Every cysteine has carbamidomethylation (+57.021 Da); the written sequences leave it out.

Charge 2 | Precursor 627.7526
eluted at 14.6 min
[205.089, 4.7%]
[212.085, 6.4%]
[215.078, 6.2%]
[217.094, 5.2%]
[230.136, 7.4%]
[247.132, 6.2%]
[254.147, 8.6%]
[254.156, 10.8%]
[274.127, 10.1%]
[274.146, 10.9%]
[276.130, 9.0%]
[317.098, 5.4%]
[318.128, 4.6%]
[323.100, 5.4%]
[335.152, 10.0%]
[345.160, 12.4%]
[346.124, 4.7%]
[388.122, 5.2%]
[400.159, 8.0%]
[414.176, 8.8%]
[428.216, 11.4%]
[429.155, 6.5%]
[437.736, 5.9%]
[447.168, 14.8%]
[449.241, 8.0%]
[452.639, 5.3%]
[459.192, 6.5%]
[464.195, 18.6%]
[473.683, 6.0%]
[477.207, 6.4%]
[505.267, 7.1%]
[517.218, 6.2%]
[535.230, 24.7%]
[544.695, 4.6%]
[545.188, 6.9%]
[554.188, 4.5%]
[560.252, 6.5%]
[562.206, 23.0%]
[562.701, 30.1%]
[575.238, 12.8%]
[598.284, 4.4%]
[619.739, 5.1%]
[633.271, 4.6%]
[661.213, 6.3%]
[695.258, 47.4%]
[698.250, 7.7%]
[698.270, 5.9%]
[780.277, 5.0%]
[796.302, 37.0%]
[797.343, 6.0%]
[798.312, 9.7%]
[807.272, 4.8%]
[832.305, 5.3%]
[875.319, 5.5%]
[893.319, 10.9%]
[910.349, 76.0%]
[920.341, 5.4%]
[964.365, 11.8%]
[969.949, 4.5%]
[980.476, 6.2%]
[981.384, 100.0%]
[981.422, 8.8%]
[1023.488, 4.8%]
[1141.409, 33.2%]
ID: LCANTCAECR
Confidence: 0.99
Modified residues: only the fixed ones
Formula: C46H79N17O18S3
Calculated monoisotopic mass: 1253.4951 Da
Intensity explained: 61%
Cleavages seen: 8 of 9
Fragment matches:
274.127,b2
318.128,y2-NH3
335.152,y2
345.160,b3
447.168,y3-NH3
464.195,y3
517.218,y4-H2O
535.230,y4
560.252,b5
562.206,y9-H2O++
562.701,y9-NH3++
695.258,y5
796.302,y6
893.319,y7-NH3
910.349,y7
964.365,y8-NH3
981.384,y8
1141.409,y9

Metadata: Sample details: extract: PBS wash with protease inhibitors. The digest was prepared with trypsin. Which instrument? timsTOF Pro.